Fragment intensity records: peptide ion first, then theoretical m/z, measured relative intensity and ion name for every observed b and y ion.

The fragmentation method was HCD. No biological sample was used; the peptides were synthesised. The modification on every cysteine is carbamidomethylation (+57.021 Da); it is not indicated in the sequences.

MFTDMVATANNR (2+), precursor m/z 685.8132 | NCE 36
175.119 13 y1
279.116 25 b2
380.164 8 b3
403.205 7 y3
474.242 17 y4
495.191 11 b4
575.290 37 y5
626.231 2 b5
646.327 100 y6
745.395 57 y7
876.436 39 y8
991.463 27 y9
1092.510 41 y10
1239.579 5 y11

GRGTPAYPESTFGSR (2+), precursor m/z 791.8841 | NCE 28
175.119 19 y1
214.130 19 b2
271.151 5 b3
319.172 4 y3
372.199 13 b4
540.289 4 b6
606.288 24 y11^2
654.321 36 y6
703.352 42 b7
763.373 4 y14^2
783.363 100 y7
880.416 52 y8
929.448 33 b9
1043.479 16 y9
1117.527 5 b11
1211.569 29 y11
1264.596 4 b12
1369.638 20 y13

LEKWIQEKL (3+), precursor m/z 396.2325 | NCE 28
132.102 48 y1
243.134 34 b2
260.197 52 y2
371.229 24 b3
389.239 31 y3
472.782 68 y7^2
517.298 56 y4
528.298 91 b8^2
537.303 81 y8^2
557.308 37 b4
630.382 58 y5
798.451 11 b6
816.461 100 y6

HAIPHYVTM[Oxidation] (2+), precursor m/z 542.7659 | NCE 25
166.053 71 y1
209.103 47 b2
267.101 100 y2
278.653 12 b5^2
322.187 30 b3
360.185 41 b6^2
366.169 13 y3
409.719 47 b7^2
460.243 67 b8^2
529.233 10 y4
556.299 24 b5
666.292 6 y5
719.362 27 b6
763.344 43 y6
818.431 51 b7
876.428 27 y7
919.478 17 b8
947.466 22 y8

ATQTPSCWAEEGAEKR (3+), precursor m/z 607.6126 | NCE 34
173.092 25 b2
175.119 40 y1
280.661 4 y5^2
301.151 3 b3
303.214 37 y2
402.198 9 b4
432.257 9 y3
445.222 3 y8^2
503.294 7 y4
538.262 8 y9^2
560.315 61 y5
618.277 16 y10^2
661.793 29 y11^2
689.358 62 y6
710.320 90 y12^2
760.844 28 y13^2
818.400 76 y7
889.437 100 y8
1075.517 53 y9
1235.547 25 y10
1322.579 26 y11
1419.632 18 y12

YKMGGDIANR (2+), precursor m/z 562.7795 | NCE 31
175.119 3 y1
292.166 19 b2
360.199 3 y3
417.200 1 y8^2
423.206 11 b3
473.283 11 y4
480.228 1 b4
481.248 20 y9^2
588.310 2 y5
645.331 6 y6
652.276 1 b6
702.353 42 y7
833.393 100 y8
961.488 2 y9

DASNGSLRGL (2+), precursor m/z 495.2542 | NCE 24
132.102 9 y1
187.071 72 b2
189.123 13 y2
274.103 27 b3
301.685 1 y6^2
345.224 18 y3
358.706 7 y7^2
388.146 7 b4
401.196 2 b8^2
402.222 45 y8^2
437.741 6 y9^2
445.168 7 b5
458.309 30 y4
532.200 2 b6
545.341 30 y5
602.362 100 y6
645.284 1 b7
716.405 71 y7
801.385 10 b8
803.437 81 y8

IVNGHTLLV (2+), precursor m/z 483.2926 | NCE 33
118.086 55 y1
213.160 53 b2
231.170 36 y2
311.669 15 b6^2
327.203 3 b3
368.211 4 b7^2
521.283 15 b5
582.361 12 y5
622.331 76 b6
639.382 7 y6
735.415 100 b7
753.425 33 y7
848.499 16 b8
852.494 18 y8

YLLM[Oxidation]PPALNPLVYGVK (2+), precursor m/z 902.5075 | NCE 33
147.113 20 y1
277.155 100 b2
390.239 52 b3
466.266 21 y4
537.274 12 b4
634.374 36 y12^2
775.471 34 y7
1073.635 15 y10
1170.688 20 y11
1267.741 72 y12